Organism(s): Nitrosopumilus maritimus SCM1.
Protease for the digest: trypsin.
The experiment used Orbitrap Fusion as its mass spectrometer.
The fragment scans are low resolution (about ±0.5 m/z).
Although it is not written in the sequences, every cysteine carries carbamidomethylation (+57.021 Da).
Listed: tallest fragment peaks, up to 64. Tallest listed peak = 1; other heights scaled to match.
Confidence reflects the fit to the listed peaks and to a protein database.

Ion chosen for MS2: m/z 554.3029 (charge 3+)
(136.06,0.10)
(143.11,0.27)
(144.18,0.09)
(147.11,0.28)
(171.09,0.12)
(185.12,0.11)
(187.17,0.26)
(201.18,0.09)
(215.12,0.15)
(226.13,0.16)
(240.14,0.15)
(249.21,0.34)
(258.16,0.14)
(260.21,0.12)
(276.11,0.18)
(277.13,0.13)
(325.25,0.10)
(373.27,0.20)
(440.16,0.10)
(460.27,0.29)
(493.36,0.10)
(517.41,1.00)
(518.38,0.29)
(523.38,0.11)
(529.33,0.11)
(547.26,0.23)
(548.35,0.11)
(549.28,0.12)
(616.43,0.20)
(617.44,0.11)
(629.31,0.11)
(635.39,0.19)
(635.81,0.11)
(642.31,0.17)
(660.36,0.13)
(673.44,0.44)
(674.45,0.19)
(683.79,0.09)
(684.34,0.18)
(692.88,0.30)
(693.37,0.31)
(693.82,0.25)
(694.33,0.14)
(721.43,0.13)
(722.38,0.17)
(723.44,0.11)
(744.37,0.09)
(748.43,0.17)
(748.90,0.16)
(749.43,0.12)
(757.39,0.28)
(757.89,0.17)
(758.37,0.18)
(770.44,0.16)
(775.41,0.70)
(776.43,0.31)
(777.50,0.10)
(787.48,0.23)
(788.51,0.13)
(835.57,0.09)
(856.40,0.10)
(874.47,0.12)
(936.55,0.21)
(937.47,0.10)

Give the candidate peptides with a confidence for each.
SPFQSIDVNGVGSLIK
Confidence in the match: 99%
Close rivals: none

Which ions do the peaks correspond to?
147.11 [y1], 260.21 [y2], 373.27 [y3], 187.17 [y3 2+], 517.41 [y5], 616.43 [y6], 673.44 [y7], 185.12 [b2], 547.26 [b5], 660.36 [b6], 775.41 [b7], 874.47 [b8], 523.38 [b10 2+], 757.89 [b15 2+], 642.31 [b6-H2O], 757.39 [b7-H2O], 856.40 [b8-H2O], 460.27 [b4 or y4], 787.48 [y8 or y15 2+], 518.38 [y5 M+1], 548.35 [b5 M+1], 674.45 [y7 M+1], 776.43 [b7 M+1]

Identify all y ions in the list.
y1, y2, y3, y5, y6 and y7.